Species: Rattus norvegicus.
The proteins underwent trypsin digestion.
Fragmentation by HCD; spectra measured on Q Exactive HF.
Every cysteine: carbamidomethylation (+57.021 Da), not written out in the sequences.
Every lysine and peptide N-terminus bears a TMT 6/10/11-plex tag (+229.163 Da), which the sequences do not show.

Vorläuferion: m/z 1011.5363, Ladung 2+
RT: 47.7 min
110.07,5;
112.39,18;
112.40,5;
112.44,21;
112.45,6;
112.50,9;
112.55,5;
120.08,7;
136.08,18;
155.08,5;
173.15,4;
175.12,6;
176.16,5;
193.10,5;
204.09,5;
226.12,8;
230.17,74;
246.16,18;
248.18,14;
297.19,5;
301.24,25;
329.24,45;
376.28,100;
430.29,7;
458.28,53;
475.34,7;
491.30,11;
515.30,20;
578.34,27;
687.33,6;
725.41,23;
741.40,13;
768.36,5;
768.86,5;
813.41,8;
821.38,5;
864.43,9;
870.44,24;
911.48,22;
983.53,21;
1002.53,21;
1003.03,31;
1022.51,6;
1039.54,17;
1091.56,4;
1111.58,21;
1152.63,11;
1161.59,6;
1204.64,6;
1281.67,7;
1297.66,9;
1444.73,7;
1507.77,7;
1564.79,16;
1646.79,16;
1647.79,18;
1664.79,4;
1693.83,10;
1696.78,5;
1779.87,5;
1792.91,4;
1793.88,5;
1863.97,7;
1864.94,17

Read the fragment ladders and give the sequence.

The neutral mass is 2021.058 Da for the 2+ precursor at m/z 1011.5363.

y ladder as read from the C-terminus, with water plus a proton (19.018) as the base:
y1 376.28: +357.26 = K(+229.16)
y2 491.30: +115.02 = D
y3 578.34: +87.04 = S
y4 725.41: +147.07 = F
y5 911.48: +186.07 = W
y6 1039.54: +128.06 = Q
y7 1152.63: +113.09 = L/I
y8 1281.67: +129.04 = E
y10 1507.77: +226.10 = a gap that could be E + P
y11 1564.79: +57.02 = G
y12 1693.83: +129.04 = E
From the end of the y ladder to the whole peptide (MH+): 328.24 = V with the terminal +229.16

b ions: N-terminus first, starting mass one proton (1.007):
b1 329.24: +328.23 = V with the terminal +229.16
b2 458.28: +129.04 = E
b3 515.30: +57.02 = G
b5 741.40: +226.10 = a gap that could be E + P
b6 870.44: +129.04 = E
b7 983.53: +113.09 = L/I
b8 1111.58: +128.05 = Q
b9 1297.66: +186.08 = W
b10 1444.73: +147.07 = F
b12 1646.79: +202.06 = a gap that could be A + M, or D + S
Step from the final b ion to the whole peptide (MH+ - H2O): 357.26 = K(+229.16)

Together the steps give VEG{226.10}ELQWFSDK, with each open stretch written as its mass. Any L could be I.

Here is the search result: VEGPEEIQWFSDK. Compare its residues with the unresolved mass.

226.10 Da is PE, whose residues add up to 226.095.
Whole peptide: calculated 2021.051 Da, measured 2021.058.

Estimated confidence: 0.99
Explained peaks: y1 = 376.28, y2 = 491.30, y3 = 578.34, y4 = 725.41, y5 = 911.48, y6 = 1039.54, y7 = 1152.63, y8 = 1281.67, y10 = 1507.77, y11 = 1564.79, y12 = 1693.83, b1 = 329.24, b2 = 458.28, b3 = 515.30, b5 = 741.40, b6 = 870.44, b7 = 983.53, b8 = 1111.58, b9 = 1297.66, b10 = 1444.73, b12 = 1646.79, y6-NH3 = 1022.51, a1 = 301.24, a2 = 430.29, precursor-H2O++ = 1002.53, precursor-NH3++ = 1003.03, internal GP = 155.08, immonium F = 120.08, whole tag = 230.17, b12 isotope = 1647.79